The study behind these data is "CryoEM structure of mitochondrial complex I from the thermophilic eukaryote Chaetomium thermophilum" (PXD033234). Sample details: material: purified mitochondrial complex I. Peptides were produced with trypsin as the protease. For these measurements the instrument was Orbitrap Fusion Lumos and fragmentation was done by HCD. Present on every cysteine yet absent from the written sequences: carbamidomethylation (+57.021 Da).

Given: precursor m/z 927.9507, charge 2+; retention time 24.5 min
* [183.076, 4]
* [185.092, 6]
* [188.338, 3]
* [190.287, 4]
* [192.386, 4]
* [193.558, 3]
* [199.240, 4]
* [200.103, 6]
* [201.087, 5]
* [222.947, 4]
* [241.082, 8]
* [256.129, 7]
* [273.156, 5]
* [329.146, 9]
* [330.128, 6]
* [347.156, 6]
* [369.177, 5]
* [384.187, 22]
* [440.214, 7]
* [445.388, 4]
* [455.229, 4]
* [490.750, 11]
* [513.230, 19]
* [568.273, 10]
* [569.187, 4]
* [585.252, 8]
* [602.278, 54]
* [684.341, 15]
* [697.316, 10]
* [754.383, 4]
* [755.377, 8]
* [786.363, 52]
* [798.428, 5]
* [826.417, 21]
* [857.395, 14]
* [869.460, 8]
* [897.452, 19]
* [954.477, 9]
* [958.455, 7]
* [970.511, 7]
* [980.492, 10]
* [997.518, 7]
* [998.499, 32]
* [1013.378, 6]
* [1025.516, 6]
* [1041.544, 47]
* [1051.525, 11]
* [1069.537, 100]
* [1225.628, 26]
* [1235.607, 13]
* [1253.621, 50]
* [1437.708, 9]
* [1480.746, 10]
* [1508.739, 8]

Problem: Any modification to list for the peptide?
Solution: No.

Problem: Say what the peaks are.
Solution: 183.076 b2-NH3, 185.092 int(PS), 200.103 b2, 201.087 y2-H2O, 256.129 int(APS), 329.146 y3-H2O, 330.128 y3-NH3, 347.156 y3, 369.177 int(PSPS), 384.187 int(PSAQ), 440.214 int(PSPSA), 490.750 b10-H2O 2+, 513.230 int(PSAQE), 568.273 int(PSPSAQ), 585.252 y6-NH3, 602.278 y6, 684.341 b6, 755.377 b7, 786.363 y8, 826.417 b8, 857.395 y9, 869.460 a9, 897.452 b9, 958.455 y10, 970.511 a10, 980.492 b10-H2O, 998.499 b10, 1041.544 a11, 1051.525 b11-H2O, 1069.537 b11, 1225.628 a13, 1235.607 b13-H2O, 1253.621 b13, 1437.708 b15, 1480.746 a16, 1508.739 b16

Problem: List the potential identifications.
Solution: AQRQAEAAATAPSPSAQEA
Conf.: 99%

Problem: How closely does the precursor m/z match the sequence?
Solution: The m/z calculates to 927.9507, so the error is 0.0 ppm.

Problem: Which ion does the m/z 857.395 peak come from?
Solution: That peak, m/z 857.395, is y9: the last 9 residues (APSPSAQEA), charge 1+.